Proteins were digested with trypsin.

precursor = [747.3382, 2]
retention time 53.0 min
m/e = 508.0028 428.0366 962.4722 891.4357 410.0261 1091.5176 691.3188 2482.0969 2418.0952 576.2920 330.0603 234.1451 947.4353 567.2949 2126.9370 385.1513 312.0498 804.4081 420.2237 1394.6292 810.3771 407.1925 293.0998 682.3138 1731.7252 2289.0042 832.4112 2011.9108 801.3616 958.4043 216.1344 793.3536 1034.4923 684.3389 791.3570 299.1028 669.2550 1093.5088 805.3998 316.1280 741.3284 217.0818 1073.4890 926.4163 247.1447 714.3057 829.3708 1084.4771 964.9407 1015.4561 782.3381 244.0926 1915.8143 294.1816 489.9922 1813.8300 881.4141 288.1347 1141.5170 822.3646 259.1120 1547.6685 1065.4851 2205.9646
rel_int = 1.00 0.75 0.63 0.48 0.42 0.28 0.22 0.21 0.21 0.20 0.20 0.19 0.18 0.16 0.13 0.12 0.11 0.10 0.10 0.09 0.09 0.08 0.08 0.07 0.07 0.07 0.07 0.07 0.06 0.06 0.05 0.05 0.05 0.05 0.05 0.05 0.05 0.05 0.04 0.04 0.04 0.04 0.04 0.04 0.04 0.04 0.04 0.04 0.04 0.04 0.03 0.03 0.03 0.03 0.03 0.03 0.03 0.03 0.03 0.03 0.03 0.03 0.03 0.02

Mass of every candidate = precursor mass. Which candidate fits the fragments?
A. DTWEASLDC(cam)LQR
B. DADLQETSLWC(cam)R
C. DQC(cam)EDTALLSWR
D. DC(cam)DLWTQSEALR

Final answer: A, DTWEASLDC(cam)LQR.

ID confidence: confident
Labelled peaks: 217.0818 = b2 | 385.1513 = b3-H2O | 576.2920 = y4 | 691.3188 = y5 | 804.4081 = y6 | 891.4357 = y7 | 962.4722 = y8 | 1091.5176 = y9